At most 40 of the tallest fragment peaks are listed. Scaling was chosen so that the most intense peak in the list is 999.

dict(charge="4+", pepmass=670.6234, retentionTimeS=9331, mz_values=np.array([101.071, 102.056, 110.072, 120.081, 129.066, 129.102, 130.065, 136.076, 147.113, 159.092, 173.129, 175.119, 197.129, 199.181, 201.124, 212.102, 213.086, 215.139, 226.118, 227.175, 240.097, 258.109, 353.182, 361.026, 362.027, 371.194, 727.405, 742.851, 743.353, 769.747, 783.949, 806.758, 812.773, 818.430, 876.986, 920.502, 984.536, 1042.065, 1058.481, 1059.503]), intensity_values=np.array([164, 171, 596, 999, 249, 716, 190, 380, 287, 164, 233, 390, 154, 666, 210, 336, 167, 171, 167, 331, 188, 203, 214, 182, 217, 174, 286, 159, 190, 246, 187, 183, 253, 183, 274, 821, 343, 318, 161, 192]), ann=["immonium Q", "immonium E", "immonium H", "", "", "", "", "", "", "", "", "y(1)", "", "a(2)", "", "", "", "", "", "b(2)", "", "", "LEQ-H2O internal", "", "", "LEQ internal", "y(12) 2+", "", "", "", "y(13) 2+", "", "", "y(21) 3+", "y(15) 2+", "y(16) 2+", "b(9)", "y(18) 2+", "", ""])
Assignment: ILEQIDKSGELISLREEVTHLTR 90%
PTMs: none
Formula: C116H199N33O39
Error: +1.6 ppm
Organism: Homo sapiens
Measured neutral mass: 2678.464 Da

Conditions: Origin (species): Homo sapiens. The enzyme used for digestion was trypsin. The data were collected using HCD fragmentation.